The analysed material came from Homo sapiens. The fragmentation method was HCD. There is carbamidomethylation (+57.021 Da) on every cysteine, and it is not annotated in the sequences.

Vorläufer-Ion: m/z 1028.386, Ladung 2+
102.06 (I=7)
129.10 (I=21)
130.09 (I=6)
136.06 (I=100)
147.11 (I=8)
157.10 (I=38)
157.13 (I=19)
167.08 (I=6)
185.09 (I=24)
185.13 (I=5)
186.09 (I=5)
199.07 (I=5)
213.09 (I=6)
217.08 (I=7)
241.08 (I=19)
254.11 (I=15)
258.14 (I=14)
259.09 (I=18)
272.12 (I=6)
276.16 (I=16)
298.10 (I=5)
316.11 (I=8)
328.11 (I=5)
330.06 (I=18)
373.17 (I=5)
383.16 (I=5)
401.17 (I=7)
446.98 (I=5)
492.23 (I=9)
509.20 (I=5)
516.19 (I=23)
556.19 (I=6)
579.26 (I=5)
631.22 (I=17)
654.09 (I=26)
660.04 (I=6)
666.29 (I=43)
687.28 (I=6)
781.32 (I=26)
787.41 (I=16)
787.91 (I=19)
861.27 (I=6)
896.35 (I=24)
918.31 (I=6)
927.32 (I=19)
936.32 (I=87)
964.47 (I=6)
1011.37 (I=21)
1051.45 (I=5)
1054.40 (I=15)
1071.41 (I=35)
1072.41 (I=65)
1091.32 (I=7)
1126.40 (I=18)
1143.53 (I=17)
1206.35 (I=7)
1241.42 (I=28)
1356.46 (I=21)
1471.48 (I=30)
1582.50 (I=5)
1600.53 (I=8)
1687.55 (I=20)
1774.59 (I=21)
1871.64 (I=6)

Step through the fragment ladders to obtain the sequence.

The neutral mass of the precursor (m/z 1028.386, 2+) is 2054.757 Da.

y fragments, read from the C-terminus, starting with one water and one proton (19.018):
y1 147.11: +128.09 = K
y2 276.16: +129.05 = E
y4 492.23: +216.07 = perhaps D + T, or E + S (order unknown)
y5 579.26: +87.03 = S
y6 666.29: +87.03 = S
y7 781.32: +115.03 = D
y8 896.35: +115.03 = D
y9 1011.37: +115.02 = D
y10 1126.40: +115.03 = D
y11 1241.42: +115.02 = D
y12 1356.46: +115.04 = D
y13 1471.48: +115.02 = D
y14 1600.53: +129.05 = E
y15 1687.55: +87.02 = S
y16 1774.59: +87.04 = S
y17 1871.64: +97.05 = P
From the last y ion to the whole peptide (MH+): 184.12 = perhaps A + L/I (order unknown)

These singly charged ions give only part of the sequence: (184.12 Da)PSSEDDDDDDDSS(216.07 Da)EK.

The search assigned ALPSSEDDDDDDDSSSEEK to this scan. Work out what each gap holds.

AL accounts for the 184.12 gap (calc. 184.121).
SE accounts for the 216.07 gap (calc. 216.075).
Calculated mass 2054.756 Da; observed 2054.757 Da.

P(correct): 99%
Annotated peaks:
102.06: Imm-E
129.10: y1-H2O
130.09: y1-NH3
147.11: y1
157.10: int. PS-CO
157.13: a2
167.08: int. PS-H2O
185.09: int. PS
185.13: b2
199.07: int. SE-H2O
217.08: int. SE
241.08: int. EE-H2O
254.11: int. PSS-H2O
258.14: y2-H2O
259.09: int. EE
272.12: int. PSS
276.16: y2
401.17: int. PSSE
492.23: y4
516.19: int. PSSED
579.26: y5
631.22: int. PSSEDD
666.29: y6
781.32: y7
896.35: y8
927.32: y17-H2O++
936.32: y17++
1011.37: y9
1126.40: y10
1241.42: y11
1356.46: y12
1471.48: y13
1600.53: y14
1687.55: y15
1774.59: y16
1871.64: y17